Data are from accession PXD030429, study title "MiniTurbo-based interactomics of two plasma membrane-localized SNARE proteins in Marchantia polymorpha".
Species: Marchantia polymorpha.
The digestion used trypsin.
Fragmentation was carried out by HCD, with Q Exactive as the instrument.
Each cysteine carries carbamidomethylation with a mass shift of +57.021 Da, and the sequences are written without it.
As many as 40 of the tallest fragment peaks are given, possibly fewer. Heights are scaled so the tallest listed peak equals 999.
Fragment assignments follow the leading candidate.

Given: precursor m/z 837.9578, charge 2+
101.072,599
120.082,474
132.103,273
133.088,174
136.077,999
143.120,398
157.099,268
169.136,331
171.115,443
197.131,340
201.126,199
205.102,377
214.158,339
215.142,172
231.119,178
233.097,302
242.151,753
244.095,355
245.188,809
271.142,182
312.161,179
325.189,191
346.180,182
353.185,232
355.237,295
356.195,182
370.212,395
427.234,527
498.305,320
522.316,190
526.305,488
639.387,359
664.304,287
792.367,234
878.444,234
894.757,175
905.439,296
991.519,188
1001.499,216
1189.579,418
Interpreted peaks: 132.103 [y1], 245.188 [y2], 171.115 [b2], 242.151 [b3], 370.212 [b5], 427.234 [b6], 526.305 [b7], 639.387 [b8], 355.237 [y3-H2O], 143.120 [a2], 214.158 [a3], 498.305 [a7], 157.099 [int. GV], 201.126 [int. LS], 244.095 [int. DQ], 101.072 [immonium Q], 136.077 [immonium Y]
Proposed peptide: AVAGAGVLSGYDQLQII - 50%; AVAGAGVLSGYDQLQIL - 50%
The sequence fits with Ile and with Leu.
Measured neutral mass: 1673.901 Da